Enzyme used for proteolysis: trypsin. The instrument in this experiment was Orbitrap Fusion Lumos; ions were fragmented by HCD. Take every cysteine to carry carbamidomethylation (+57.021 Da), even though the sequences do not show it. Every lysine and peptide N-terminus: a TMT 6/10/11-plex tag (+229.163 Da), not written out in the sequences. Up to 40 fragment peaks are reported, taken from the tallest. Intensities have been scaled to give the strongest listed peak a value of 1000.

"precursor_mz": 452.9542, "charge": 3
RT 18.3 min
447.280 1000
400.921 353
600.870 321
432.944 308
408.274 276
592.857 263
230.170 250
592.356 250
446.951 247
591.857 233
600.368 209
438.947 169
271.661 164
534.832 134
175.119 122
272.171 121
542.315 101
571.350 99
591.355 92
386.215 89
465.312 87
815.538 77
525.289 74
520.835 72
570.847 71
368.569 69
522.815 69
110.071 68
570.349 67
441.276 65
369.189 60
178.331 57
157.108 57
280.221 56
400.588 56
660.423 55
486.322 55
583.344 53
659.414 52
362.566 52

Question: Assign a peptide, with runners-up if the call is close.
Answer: KIDRNPR, 99%

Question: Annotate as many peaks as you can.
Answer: 175.12 -> y1 | 272.17 -> y2 | 386.22 -> y3 | 542.32 -> y4 | 271.66 -> y4++ | 815.54 -> b3 | 408.27 -> b3++ | 486.32 -> b4++ | 157.11 -> y1-H2O | 369.19 -> y3-NH3 | 525.29 -> y4-NH3 | 534.83 -> b5-NH3++ | 446.95 -> precursor-H2O+++ | 447.28 -> precursor-NH3+++ | 230.17 -> tag ion

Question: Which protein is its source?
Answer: Something about silencing protein 10 (UTP3, Q9NQZ2), residues 427 to 433.

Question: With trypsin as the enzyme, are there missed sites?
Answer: n = 2; after K1 and R4.